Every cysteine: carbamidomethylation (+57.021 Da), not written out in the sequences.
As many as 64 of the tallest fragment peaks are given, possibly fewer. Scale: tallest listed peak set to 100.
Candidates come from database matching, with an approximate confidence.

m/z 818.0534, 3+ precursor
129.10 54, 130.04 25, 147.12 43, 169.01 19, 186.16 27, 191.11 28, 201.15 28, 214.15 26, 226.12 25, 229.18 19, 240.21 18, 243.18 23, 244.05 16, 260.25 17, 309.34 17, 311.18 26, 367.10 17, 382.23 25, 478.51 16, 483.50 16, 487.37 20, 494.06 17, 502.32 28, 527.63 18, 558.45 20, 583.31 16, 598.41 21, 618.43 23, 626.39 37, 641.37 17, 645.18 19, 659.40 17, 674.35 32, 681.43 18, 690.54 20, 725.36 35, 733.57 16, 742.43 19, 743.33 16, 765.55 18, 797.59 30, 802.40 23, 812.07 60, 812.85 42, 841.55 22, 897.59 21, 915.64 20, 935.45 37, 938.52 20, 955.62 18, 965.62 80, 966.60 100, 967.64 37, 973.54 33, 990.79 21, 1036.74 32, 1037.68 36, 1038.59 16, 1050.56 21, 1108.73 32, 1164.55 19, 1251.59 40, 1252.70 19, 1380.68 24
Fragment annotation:
147.12 y1
260.25 y2
618.43 y5
733.57 y6
935.45 y8
1050.56 y9
1164.55 y10
1251.59 y11
626.39 y11^2+
1380.68 y12
494.06 y13^3+
797.59 y14^2+
897.59 y16^2+
990.79 y17^2+
659.40 b5
973.54 b8
487.37 b8^2+
645.18 b11^2+
129.10 y1-H2O
243.18 y2-NH3
641.37 b5-H2O
742.43 b6-H2O
841.55 b7-H2O
955.62 b8-H2O
1037.68 b18-H2O^2+
812.07 precursor-H2O^3+
1252.70 y11 isotope
Ranked matches: {"ETNKWTVNVESNDSDDKETIK": "very strong, 98%"}
Calculated mass: 2451.1401 Da
Explained intensity: 42%
From protein: Flagellar hook protein FlgE (flgE, P57422)
Measured neutral mass: 2451.138 Da

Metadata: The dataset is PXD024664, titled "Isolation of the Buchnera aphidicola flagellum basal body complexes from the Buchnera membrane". The sample originates from Buchnera aphidicola str. APS (Acyrthosiphon pisum). The protein sample was treated with trypsin for digestion. The data come from Orbitrap Fusion. Fragment tolerance: 0.5 m/z.